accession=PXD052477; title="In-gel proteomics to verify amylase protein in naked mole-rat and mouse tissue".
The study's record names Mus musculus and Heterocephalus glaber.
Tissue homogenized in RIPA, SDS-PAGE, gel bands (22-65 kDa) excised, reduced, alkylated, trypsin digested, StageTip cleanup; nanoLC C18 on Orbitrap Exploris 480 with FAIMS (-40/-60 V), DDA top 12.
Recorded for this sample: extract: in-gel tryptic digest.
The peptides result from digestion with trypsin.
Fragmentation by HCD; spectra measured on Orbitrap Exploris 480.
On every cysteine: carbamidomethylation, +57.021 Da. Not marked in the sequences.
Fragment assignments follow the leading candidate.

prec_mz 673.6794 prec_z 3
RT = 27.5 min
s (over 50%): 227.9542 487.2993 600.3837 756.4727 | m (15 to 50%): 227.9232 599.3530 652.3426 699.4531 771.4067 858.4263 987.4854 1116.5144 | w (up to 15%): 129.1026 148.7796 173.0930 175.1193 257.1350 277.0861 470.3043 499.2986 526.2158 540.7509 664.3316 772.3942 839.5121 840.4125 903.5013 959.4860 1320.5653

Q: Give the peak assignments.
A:
y4	487.2993
y5	600.3837
y7	756.4727
b9	987.4854
b7	771.4067
b10	1116.5144
parent-CH4SO+++	652.3426
b5	599.3530
b8	858.4263
y6	699.4531
y1	175.1193
b12	1320.5653
y8	903.5013
a9	959.4860
y8-CH4SO	839.5121
b8-H2O	840.4125
b4	470.3043
internal EM[Oxidation]	277.0861

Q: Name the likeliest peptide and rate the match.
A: RVTLEGDSEEM[Oxidation]GVIPSKR
Match confidence: 99%
Alternatives: none

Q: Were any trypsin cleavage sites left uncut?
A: 2 missed: after R1 and K17.